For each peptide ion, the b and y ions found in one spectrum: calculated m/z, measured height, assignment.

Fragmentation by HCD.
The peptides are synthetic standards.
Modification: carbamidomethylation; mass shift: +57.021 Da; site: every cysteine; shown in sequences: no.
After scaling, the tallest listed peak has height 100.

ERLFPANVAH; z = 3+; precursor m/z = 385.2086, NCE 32
143.579 Th, 1 b2^2
156.077 Th, 66 y1
227.114 Th, 35 y2
273.655 Th, 1 b4^2
286.151 Th, 24 b2
304.661 Th, 7 y6^2
322.182 Th, 2 b5^2
326.182 Th, 7 y3
399.235 Th, 31 b3
440.225 Th, 15 y4
511.262 Th, 13 y5
546.303 Th, 100 b4
608.315 Th, 6 y6
714.393 Th, 5 b6
828.436 Th, 2 b7

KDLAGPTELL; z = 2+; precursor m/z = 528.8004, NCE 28
132.102 Th, 38 y1
244.129 Th, 4 b2
245.186 Th, 26 y2
342.190 Th, 2 b7^2
357.213 Th, 6 b3
406.711 Th, 8 b8^2
428.250 Th, 13 b4
463.253 Th, 5 b9^2
485.272 Th, 6 b5
572.329 Th, 4 y5
582.325 Th, 2 b6
629.350 Th, 4 y6
683.372 Th, 8 b7
700.388 Th, 2 y7
812.415 Th, 100 b8
925.499 Th, 48 b9

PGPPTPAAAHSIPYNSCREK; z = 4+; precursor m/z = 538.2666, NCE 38
147.113 Th, 9 y1
155.081 Th, 55 b2
252.134 Th, 13 b3
340.163 Th, 7 y5^2
349.187 Th, 2 b4
397.185 Th, 2 y6^2
449.233 Th, 8 b10^2
450.235 Th, 14 b5
478.716 Th, 2 y7^2
492.749 Th, 12 b11^2
527.243 Th, 48 y8^2
535.260 Th, 16 y14^3
549.291 Th, 2 b12^2
567.611 Th, 8 y15^3
583.785 Th, 2 y9^2
592.287 Th, 12 y4
618.325 Th, 8 b7
627.301 Th, 2 y10^2
679.319 Th, 28 y5
695.830 Th, 9 y11^2
731.349 Th, 6 y12^2
760.399 Th, 3 b9
766.867 Th, 6 y13^2
793.362 Th, 31 y6
802.386 Th, 5 y14^2
850.912 Th, 34 y15^2
901.436 Th, 2 y16^2
949.963 Th, 10 y17^2
956.425 Th, 16 y7
1053.478 Th, 100 y8
1166.562 Th, 12 y9
1253.594 Th, 18 y10
1390.653 Th, 7 y11

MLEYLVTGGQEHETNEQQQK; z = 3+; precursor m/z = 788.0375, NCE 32
147.113 Th, 11 y1
245.132 Th, 86 b2
275.171 Th, 16 y2
374.174 Th, 69 b3
403.230 Th, 12 y3
531.289 Th, 12 y4
537.238 Th, 16 b4
571.265 Th, 8 y9^2
635.787 Th, 3 y10^2
650.322 Th, 6 b5
660.331 Th, 8 y5
728.327 Th, 15 y12^2
756.837 Th, 48 y13^2
774.374 Th, 12 y6
807.361 Th, 100 y14^2
856.895 Th, 73 y15^2
875.422 Th, 27 y7
913.437 Th, 42 y16^2
994.969 Th, 27 y17^2
1004.464 Th, 24 y8
1059.490 Th, 23 y18^2
1116.032 Th, 4 y19^2
1141.523 Th, 28 y9
1270.566 Th, 11 y10
1398.624 Th, 3 y11
1455.646 Th, 7 y12
1512.667 Th, 15 y13
1613.715 Th, 17 y14
1712.783 Th, 6 y15